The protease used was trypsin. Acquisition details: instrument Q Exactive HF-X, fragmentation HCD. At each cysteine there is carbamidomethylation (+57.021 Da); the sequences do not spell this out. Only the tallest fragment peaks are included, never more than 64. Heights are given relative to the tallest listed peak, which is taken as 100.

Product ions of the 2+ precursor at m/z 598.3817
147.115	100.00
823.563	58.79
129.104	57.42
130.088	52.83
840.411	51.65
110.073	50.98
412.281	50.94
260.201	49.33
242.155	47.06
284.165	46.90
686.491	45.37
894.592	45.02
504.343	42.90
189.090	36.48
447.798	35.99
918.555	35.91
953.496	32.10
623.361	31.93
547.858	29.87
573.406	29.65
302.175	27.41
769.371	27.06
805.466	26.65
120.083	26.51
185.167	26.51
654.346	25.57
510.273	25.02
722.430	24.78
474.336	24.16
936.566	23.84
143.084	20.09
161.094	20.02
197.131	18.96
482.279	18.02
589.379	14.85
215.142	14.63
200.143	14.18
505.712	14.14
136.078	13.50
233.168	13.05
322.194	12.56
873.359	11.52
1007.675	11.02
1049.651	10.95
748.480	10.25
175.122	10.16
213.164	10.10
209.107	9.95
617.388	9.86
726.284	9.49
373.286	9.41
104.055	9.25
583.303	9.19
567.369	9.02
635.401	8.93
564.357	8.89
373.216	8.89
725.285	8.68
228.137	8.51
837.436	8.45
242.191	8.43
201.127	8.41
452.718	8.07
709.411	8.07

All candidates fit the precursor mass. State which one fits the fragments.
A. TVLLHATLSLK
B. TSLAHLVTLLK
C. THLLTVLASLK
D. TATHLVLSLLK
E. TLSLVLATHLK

B. Looking at matched b and y ions, we get 6 for A, 19 for B, 5 for C, 8 for D and 9 for E.

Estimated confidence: confident, 99%
Marked peaks: 110.073 is imm. H; 129.104 is y1-18; 130.088 is y1-17; 147.115 is y1; 161.094 is a2; 185.167 is LV-28 internal; 189.090 is b2; 197.131 is TL-18 internal; 201.127 is SL internal; 209.107 is AH internal; 213.164 is LV internal; 215.142 is TL internal; 242.191 is y2-18; 260.201 is y2; 284.165 is b3-18; 302.175 is b3; 322.194 is LAH internal; 373.216 is b4; 373.286 is y3; 412.281 is y7^2; 447.798 is y8^2; 474.336 is y4; 482.279 is a5; 504.343 is y9^2; 510.273 is b5; 547.858 is y10^2; 573.406 is y5; 589.379 is prec-18^2; 623.361 is b6; 686.491 is y6; 722.430 is b7; 805.466 is b8-18; 894.592 is y8; 918.555 is b9-18; 936.566 is b9; 1007.675 is y9; 1049.651 is b10
Likely co-fragmented peptide: AAVIADAFFNR [z=2] - 143.084 is b2; 175.122 is y1; 242.155 is b3; 583.303 is y4; 654.346 is y5; 769.371 is y6; 840.411 is y7; 953.496 is y8